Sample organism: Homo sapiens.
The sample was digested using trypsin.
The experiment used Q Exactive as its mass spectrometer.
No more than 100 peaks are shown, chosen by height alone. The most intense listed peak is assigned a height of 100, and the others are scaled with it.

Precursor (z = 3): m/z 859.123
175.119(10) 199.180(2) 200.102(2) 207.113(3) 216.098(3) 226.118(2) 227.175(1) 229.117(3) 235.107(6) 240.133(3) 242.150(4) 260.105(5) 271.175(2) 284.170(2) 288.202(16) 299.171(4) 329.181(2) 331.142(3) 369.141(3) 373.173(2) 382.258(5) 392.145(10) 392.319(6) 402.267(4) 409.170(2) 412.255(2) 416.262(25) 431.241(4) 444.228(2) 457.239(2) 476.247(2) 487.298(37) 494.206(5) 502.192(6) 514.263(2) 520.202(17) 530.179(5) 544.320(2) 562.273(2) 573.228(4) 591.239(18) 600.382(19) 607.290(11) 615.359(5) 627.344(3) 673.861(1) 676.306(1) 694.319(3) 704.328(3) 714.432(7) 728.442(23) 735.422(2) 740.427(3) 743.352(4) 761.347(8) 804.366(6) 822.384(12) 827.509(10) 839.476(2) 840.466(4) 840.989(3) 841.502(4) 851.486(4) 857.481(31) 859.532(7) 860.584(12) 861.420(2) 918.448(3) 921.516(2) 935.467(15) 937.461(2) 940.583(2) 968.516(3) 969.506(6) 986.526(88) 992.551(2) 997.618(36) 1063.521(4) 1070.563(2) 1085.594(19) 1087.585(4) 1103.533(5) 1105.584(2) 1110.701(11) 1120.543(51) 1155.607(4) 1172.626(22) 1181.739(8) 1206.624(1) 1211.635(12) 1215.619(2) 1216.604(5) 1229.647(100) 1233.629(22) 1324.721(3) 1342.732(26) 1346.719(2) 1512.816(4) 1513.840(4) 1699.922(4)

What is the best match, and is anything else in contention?
  YCVQLSQIQGLIGSVEEQLAQLR: 99%

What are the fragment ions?
175.119 y1+, 199.180 LI-CO internal, 200.102 AQ internal, 216.098 SQ internal, 227.175 LI internal, 229.117 VE internal, 242.150 QL internal, 271.175 y2-NH3+, 288.202 y2+, 299.171 IQG internal, 329.181 QLS internal, 331.142 CVQ internal, 373.173 GSVE internal, 412.255 IQGL internal, 416.262 y3+, 444.228 CVQL internal, 457.239 QLSQ internal, 487.298 y4+, 494.206 b4+, 600.382 y5+, 607.290 b5+, 676.306 b6-H2O+, 694.319 b6+, 728.442 y6+, 804.366 b7-H2O+, 822.384 b7+, 839.476 y7-H2O+, 857.481 y7+, 935.467 b8+, 968.516 y8-H2O+, 969.506 y8-NH3+, 986.526 y8+, 1063.521 b9+, 1085.594 y9+, 1120.543 b10+, 1155.607 y10-NH3+, 1172.626 y10+, 1211.635 y11-H2O+, 1215.619 b11-H2O+, 1216.604 b11-NH3+, 1229.647 y11+, 1233.629 b11+, 1324.721 y12-H2O+, 1342.732 y12+, 1346.719 b12+

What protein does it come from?
Keratin, type I cytoskeletal 17 (KRT17, Q04695), residues 335 to 357.

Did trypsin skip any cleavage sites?
None present.

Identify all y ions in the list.
y1, y2, y3, y4, y5, y6, y7, y8, y9, y10, y11 and y12.